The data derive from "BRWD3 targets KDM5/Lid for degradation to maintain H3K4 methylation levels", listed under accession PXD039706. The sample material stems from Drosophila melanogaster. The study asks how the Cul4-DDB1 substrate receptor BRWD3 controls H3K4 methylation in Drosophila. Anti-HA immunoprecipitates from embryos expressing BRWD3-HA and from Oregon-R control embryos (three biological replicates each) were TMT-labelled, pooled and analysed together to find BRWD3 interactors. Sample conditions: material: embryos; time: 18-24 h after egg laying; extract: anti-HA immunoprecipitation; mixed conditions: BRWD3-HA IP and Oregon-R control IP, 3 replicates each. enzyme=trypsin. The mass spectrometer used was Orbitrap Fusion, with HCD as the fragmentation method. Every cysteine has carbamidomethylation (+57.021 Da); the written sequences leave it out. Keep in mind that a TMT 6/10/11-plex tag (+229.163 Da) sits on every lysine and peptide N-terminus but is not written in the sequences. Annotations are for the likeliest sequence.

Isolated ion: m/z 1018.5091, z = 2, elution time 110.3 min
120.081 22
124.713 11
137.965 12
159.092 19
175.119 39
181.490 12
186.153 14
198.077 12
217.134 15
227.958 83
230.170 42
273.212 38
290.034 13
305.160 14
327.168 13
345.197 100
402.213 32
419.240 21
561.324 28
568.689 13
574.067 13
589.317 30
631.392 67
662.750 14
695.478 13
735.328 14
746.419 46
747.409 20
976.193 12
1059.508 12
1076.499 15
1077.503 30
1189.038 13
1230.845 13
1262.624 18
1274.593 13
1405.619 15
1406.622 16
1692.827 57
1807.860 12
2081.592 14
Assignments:
345.197	b1
631.392	y5
746.419	y6
230.170	tag ion
175.119	y1
402.213	y3-NH3
589.317	b3
561.324	a3
120.081	immonium F
419.240	y3
159.092	immonium W
1406.622	b9 iso1
1405.619	b9
1076.499	b6
305.160	y2-NH3
Leading candidate: DPFWWDVDDLVPFR
Confidence in the match: secure, 99%
Molecular formula: C96[13C]4H135N20[15N]O25 | Monoisotopic mass: 2035.0043 Da | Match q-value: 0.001 | From protein: Mf5 protein (Mf, Q9VFC7) | Residues: 310-323 | Protein's organism: Drosophila melanogaster | Residues whose order the peaks leave open: P2-F3, W4-D6, V7-D8, L10-V11, P12-F13